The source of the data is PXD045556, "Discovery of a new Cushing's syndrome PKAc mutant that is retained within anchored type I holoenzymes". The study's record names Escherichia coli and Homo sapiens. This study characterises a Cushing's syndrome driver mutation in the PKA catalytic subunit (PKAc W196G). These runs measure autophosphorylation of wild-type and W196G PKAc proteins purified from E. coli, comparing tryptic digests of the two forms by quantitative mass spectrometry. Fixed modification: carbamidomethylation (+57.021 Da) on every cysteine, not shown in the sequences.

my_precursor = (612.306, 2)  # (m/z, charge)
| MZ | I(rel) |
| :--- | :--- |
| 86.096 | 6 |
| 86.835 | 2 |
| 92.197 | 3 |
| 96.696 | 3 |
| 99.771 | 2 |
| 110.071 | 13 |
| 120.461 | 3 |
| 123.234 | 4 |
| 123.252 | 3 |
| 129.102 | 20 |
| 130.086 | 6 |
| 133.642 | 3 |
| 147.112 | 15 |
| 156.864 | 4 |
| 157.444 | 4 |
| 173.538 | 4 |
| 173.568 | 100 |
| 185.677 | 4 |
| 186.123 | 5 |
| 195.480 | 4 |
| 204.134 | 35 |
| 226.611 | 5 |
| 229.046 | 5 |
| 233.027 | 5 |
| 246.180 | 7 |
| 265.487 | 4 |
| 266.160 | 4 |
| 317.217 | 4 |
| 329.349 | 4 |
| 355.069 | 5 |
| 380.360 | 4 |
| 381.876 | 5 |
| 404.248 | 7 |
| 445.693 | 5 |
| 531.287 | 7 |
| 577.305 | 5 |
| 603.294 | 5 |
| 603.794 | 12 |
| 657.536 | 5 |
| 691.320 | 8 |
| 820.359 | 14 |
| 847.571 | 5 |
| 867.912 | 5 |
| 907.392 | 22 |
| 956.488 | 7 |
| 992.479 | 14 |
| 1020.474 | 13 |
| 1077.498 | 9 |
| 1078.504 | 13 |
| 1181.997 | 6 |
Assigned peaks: 147.112: y1 +K, 204.134: y2 +G, 317.217: y3 +L, 404.248: y4 +S, 531.287: b5, 691.320: b6 +C, 820.359: b7 +E, 907.392: b8 +S, 1020.474: b9 +L, 1077.498: b10 +G, 129.102: y1-H2O, 130.086: y1-NH3, 186.123: y2-H2O, 992.479: a9, 603.294: parent-H2O^2, 603.794: parent-NH3^2, 86.096: immonium L/I
Ranked matches:
1. RTTTACESLGK | 99%
Mods: only the fixed ones; Monoisotopic mass: 1222.5976 Da; Share of listed intensity explained: 44%; Bond coverage: 6 of 10; Residues whose order the peaks leave open: R1-A5